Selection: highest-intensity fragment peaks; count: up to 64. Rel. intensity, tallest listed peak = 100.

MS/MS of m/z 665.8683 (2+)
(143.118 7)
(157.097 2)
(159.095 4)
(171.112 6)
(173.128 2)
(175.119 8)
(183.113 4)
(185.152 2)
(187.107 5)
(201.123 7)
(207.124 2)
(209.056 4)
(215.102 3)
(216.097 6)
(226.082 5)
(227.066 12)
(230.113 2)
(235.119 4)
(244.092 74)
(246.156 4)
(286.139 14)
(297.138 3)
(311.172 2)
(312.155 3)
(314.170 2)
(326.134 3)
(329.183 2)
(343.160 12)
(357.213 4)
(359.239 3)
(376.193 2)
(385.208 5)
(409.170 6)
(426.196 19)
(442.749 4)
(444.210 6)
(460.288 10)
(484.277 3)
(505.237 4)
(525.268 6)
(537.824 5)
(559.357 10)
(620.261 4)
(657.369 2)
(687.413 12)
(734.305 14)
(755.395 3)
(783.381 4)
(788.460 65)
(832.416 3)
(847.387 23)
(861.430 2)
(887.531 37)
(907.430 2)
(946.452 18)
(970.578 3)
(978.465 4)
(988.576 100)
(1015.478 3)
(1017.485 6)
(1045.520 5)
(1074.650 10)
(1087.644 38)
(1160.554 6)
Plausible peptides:
  DQVTVTQVTIAR (high)
Modified residues: none | Chemical formula: C56H99N17O20 | Monoisotopic mass: 1329.7252 Da | Precursor error: -2.4 ppm | Bonds covered: 10 of 11
Interpreted peaks: y1 +R at 175.119; y2 +A at 246.156; y3 +I at 359.239; y4 +T at 460.288; y5 +V at 559.357; y6 +Q at 687.413; y7 +T at 788.460; y8 +V at 887.531; y9 +T at 988.576; y10 +V at 1087.644; b2 +DQ at 244.092; b3 +V at 343.160; b4 +T at 444.210; b2-H2O at 226.082; b2-NH3 at 227.066; b3-NH3 at 326.134; b4-H2O at 426.196; b5-H2O at 525.268; a2 at 216.097; int(VT-CO) at 173.128; int(VT-H2O) at 183.113; int(VT) at 201.123; int(TQ) at 230.113; int(QVT-H2O) at 311.172; int(QVT) at 329.183
Likely interfering peptide: GIDVVLNDESNR/2 at m/z 665.83, with b2 at 171.112; b3 at 286.139; y3 at 376.193; b4 at 385.208; b5 at 484.277; y4 at 505.237; y5 at 620.261; y6 at 734.305; y7 at 847.387; y8 at 946.452; y9 at 1045.520; y10 at 1160.554

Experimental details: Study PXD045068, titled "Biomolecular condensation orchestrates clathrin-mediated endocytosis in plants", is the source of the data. The sample was obtained from Arabidopsis thaliana. The study asks how the disordered TPLATE complex subunits AtEH1 and AtEH2 drive biomolecular condensation during clathrin-mediated endocytosis in plants. Proximity labelling with AtEH1 fused to TurboID in Arabidopsis cell suspension cultures identified proximal proteins, compared against a large set of TurboID experiments with unrelated baits. Experimental condition: strain: PSB-D; material: cell suspension culture. Digestion was done with trypsin. Measured on Q Exactive.